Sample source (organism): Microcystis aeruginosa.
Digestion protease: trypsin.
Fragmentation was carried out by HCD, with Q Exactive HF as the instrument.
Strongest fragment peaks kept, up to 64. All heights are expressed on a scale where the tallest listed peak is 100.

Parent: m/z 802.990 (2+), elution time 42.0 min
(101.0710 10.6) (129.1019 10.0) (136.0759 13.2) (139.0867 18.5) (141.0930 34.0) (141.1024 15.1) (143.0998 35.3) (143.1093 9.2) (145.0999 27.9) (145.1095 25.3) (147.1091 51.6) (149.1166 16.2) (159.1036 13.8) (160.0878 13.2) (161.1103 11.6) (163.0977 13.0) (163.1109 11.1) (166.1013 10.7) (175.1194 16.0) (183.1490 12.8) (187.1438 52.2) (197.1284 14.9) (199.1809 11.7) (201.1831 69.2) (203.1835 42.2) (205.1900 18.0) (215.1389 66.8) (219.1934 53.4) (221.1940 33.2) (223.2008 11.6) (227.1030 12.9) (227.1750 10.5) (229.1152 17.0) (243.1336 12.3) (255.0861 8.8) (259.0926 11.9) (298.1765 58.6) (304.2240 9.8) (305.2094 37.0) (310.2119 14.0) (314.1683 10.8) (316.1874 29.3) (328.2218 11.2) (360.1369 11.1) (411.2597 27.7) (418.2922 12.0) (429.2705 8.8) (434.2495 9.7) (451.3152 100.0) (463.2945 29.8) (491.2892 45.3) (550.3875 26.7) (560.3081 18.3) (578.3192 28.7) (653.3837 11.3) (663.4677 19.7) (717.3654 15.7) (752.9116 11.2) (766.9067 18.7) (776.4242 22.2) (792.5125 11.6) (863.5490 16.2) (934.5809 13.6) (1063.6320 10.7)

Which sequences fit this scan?
TLTLLEAAELVK(itraq8)
Est. probability: 0.99
Next best: none

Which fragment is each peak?
* 187.14 = a2
* 197.13 = b2-H2O
* 215.14 = b2
* 298.18 = b3-H2O
* 310.21 = internal LTL-H2O
* 314.17 = internal LEA
* 316.19 = b3
* 328.22 = internal LTL
* 411.26 = b4-H2O
* 429.27 = b4
* 451.32 = y1
* 550.39 = y2
* 653.38 = b6-H2O
* 663.47 = y3
* 792.51 = y4
* 863.55 = y5
* 934.58 = y6
* 1063.63 = y7

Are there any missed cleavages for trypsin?
No, none.

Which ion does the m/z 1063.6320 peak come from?
The peak at m/z 1063.6320 is y7: the last 7 residues (EAAELVK), charge 1+.